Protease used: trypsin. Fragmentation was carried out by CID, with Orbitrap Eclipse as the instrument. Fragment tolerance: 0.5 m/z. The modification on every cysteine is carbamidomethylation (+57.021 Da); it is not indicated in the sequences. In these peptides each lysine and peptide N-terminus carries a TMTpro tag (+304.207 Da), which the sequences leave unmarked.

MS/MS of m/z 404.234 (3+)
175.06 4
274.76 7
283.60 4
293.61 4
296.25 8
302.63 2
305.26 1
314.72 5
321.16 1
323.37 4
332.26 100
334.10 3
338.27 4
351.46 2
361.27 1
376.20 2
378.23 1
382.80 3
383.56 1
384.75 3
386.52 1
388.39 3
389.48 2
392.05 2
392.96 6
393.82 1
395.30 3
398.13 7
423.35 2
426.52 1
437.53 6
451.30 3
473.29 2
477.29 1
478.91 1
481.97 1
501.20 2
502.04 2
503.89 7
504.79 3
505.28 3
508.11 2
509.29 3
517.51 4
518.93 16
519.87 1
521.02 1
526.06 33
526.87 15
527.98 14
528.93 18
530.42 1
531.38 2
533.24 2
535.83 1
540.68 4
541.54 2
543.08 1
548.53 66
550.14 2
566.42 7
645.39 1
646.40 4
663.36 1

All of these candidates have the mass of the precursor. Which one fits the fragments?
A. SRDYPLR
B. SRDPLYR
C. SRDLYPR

Option: B; peptide: SRDPLYR. Matched b and y ions stand at 7 for A, 10 for B and 8 for C.

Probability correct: 95%
Annotated peaks: 338.27 y2; 451.30 y3; 437.53 b5++; 518.93 b6++; 332.26 y5++ or b3++; 548.53 b2 or y4